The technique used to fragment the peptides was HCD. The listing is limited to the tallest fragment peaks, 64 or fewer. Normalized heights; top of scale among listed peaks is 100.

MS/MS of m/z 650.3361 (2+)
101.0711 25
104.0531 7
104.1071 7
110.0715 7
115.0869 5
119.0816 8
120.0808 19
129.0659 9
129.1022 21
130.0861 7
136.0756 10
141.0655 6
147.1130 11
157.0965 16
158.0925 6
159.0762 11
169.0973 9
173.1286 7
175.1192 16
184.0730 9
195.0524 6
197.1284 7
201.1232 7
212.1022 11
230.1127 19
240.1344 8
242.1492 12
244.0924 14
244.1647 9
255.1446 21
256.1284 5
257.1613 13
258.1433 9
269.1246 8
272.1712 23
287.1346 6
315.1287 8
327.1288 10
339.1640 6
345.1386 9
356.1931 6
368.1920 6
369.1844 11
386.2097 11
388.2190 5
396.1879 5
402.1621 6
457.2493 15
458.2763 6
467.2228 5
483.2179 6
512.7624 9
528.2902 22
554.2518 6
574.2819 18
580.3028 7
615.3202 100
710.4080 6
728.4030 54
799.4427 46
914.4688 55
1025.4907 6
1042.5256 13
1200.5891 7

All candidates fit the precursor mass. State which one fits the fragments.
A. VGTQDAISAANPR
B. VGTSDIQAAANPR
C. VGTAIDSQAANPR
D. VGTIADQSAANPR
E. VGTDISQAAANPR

A

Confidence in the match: near certain, 99%
Identified fragments:
m/z 175.1192: y1
m/z 272.1712: y2
m/z 457.2493: y4
m/z 528.2902: y5
m/z 615.3202: y6
m/z 728.4030: y7
m/z 799.4427: y8
m/z 1042.5256: y10
m/z 1200.5891: y12
m/z 157.0965: b2
m/z 258.1433: b3
m/z 386.2097: b4
m/z 914.4688: b10
m/z 158.0925: y1-NH3
m/z 255.1446: y2-NH3
m/z 369.1844: y3-NH3
m/z 710.4080: y7-H2O
m/z 356.1931: y7-NH3 2+
m/z 1025.4907: y10-NH3
m/z 512.7624: y10-H2O 2+
m/z 240.1344: b3-H2O
m/z 368.1920: b4-H2O
m/z 483.2179: b5-H2O
m/z 554.2518: b6-H2O
m/z 129.1022: a2
m/z 141.0655: internal-GT-H2O
m/z 159.0762: internal-GT
m/z 173.1286: internal-IS-CO
m/z 201.1232: internal-IS
m/z 212.1022: internal-NP
m/z 230.1127: internal-TQ
m/z 244.0924: internal-QD
m/z 269.1246: internal-GTQ-H2O
m/z 287.1346: internal-GTQ
m/z 315.1287: internal-QDA
m/z 327.1288: internal-TQD-H2O
m/z 345.1386: internal-TQD
m/z 402.1621: internal-GTQD
m/z 101.0711: Imm-Q